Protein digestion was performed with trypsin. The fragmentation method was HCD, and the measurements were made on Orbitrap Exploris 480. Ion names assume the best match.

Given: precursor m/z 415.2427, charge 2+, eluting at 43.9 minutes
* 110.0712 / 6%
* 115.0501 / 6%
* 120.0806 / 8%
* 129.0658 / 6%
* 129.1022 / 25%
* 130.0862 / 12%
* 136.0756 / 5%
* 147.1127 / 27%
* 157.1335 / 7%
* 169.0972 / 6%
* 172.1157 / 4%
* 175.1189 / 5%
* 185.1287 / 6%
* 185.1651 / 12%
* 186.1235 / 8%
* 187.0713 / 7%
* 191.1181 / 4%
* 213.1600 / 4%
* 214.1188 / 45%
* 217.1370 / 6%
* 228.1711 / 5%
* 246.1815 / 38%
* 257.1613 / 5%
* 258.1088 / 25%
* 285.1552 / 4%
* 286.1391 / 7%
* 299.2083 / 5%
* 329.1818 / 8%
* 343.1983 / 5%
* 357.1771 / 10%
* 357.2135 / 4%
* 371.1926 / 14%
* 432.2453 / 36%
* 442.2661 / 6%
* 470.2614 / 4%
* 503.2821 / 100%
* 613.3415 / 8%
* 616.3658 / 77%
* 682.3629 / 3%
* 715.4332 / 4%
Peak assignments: 147.1127 -> y1, 246.1815 -> y2, 432.2453 -> y4, 503.2821 -> y5, 616.3658 -> y6, 715.4332 -> y7, 115.0501 -> b2, 214.1188 -> b3, 129.1022 -> y1-H2O, 130.0862 -> y1-NH3, 228.1711 -> y2-H2O, 357.2135 -> y3-H2O, 186.1235 -> a3, 129.0658 -> internal AG, 157.1335 -> internal LA-CO, 185.1287 -> internal LA, 185.1651 -> internal VL-CO, 187.0713 -> internal GE, 213.1600 -> internal VL, 258.1088 -> internal AGE, 286.1391 -> internal GEV, 357.1771 -> internal AGEV, 371.1926 -> internal LAGE
Rank 1: GGVLAGEVK
Estimated probability: 99%
Competing matches: nothing close
Mods: none
Chemical formula: C36H64N10O12
Calculated mass: 828.4705 Da
Mass error: +0.4 ppm
Intensity explained: 84%
Backbone bonds with an ion: 6 of 8
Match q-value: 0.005
Measured neutral mass: 828.471 Da
Termini: one end was not made by the enzyme
Order taken from the database: G6-E7